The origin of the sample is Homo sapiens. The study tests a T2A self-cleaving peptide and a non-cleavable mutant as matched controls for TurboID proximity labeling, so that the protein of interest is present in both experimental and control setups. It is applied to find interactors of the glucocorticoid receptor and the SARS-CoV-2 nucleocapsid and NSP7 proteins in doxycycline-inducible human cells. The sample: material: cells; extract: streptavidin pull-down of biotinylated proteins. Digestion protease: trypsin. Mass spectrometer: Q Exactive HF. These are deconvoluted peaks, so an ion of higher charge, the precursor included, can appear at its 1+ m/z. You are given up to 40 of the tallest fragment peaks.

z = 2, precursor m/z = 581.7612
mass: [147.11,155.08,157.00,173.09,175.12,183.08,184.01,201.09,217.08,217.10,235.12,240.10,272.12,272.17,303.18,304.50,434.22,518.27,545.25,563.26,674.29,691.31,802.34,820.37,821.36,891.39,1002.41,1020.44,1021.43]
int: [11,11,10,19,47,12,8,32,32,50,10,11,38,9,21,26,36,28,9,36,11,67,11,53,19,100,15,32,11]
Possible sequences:
- AAEAEQEMQR: 99%
Modifications: none
Chemical formula: C45H75N15O19S
Bond coverage: 8 of 9
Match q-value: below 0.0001
Protein match: Merlin (NF2, P35240)
Protein's organism: Homo sapiens
Matched peaks: 173.09 [int. AE-CO], 175.12 [y1], 183.08 [int. AE-H2O], 201.09 [int. AE], 272.12 [b3], 303.18 [y2], 434.22 [y3], 545.25 [y4-H2O], 563.26 [y4], 674.29 [y5-NH3], 691.31 [y5], 802.34 [y6-H2O], 820.37 [y6], 891.39 [y7], 1020.44 [y8]